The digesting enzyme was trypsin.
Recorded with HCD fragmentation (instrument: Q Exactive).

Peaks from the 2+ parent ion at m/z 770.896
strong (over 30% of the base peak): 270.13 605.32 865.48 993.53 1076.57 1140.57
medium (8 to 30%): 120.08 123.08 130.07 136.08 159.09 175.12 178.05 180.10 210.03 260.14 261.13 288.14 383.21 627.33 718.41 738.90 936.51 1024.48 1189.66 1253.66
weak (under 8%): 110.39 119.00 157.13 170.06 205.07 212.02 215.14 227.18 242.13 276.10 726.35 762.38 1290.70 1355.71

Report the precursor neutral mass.
M = (m/z − 1.00728) × 2 = 1539.777 Da.

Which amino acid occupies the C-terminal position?
Arginine (R).

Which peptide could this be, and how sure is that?
WTIM(ox)GAFLPWFR (high)

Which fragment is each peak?
605.32: y4 | 993.53: y8 | 865.48: y6 | 1140.57: y9 | 270.13: b2-H2O | 1076.57: y9-CH4SO | 288.14: b2 | 718.41: y5 | 159.09: Imm-W | 383.21: b3-H2O | 1253.66: y10 | 936.51: y7 | 1189.66: y10-CH4SO | 120.08: Imm-F | 175.12: y1 | 738.90: precursor-CH4SO^2+ | 627.33: y10^2+ | 260.14: a2 | 261.13: int IM(ox) | 276.10: int M(ox)GA | 762.38: precursor-NH3^2+ | 215.14: int TI | 1290.70: y11-CH4SO | 205.07: int M(ox)G

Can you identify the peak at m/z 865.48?
Ion y6 is the peak at m/z 865.48: the last 6 residues (FLPWFR), charge 1+.

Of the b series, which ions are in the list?
b2.